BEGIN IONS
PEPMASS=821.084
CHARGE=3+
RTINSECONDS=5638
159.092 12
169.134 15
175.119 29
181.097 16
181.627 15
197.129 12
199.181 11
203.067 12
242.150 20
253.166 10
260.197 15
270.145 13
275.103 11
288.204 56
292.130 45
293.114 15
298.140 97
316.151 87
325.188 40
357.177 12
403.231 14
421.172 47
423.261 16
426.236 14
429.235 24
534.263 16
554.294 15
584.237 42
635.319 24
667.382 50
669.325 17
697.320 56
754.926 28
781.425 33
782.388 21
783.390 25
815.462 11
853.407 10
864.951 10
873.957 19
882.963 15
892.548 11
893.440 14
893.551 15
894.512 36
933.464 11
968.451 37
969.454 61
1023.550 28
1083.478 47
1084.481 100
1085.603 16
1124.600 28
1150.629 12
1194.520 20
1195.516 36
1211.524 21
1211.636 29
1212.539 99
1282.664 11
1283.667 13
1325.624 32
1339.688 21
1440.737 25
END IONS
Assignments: 260.197: y2; 423.261: y3; 667.382: y5; 781.425: y6; 894.512: y7; 1023.550: y8; 1124.600: y9; 1211.636: y10; 1282.664: y11; 1339.688: y12; 1440.737: y13; 882.963: y16++; 292.130: b2; 421.172: b3; 584.237: b4; 697.320: b5; 893.440: b7; 554.294: y9-NH3++; 873.957: y16-H2O++; 275.103: b2-NH3; 669.325: a5; 325.188: internal PVQ; 357.177: internal ELN; 426.236: internal PVQT; 1283.667: y11 isotope
Interpretation: YQEYIPVQTGASTELNPFYLK
Confidence in the match: high
Chemical formula: C115H169N25O35
Calculated mass: 2460.2213 Da
Explained intensity: 37%
Species: Cricetulus griseus
Observed mass: 2460.230 Da
Residues the ladder does not order: Y1-Q2, P6-V7, P17-F18, L20-K21
Likely interfering peptide: DSLLQDGEFTMDLR, charge 2, m/z 820.39; its peaks: 175.119: y1; 203.067: b2; 288.204: y2; 316.151: b3; 403.231: y3; 429.235: b4; 635.319: y5; 782.388: y6; 968.451: y8; 1083.478: y9

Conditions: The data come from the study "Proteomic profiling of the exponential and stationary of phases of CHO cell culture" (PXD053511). The sample is from Cricetulus griseus. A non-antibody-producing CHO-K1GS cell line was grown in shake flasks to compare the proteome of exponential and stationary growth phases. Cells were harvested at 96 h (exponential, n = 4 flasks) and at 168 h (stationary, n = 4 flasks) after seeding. The sample: strain: CHO-K1GS (non-antibody producing); material: cell pellet; medium: CD FortiCHO with 4 mM L-glutamine; treatment: cycloheximide before harvest; dose: 100 µg/ml for 5 min; time: 96 h (exponential phase). The peptides come from proteins digested with trypsin. Instrument used: Orbitrap Eclipse. Fragmentation used: HCD.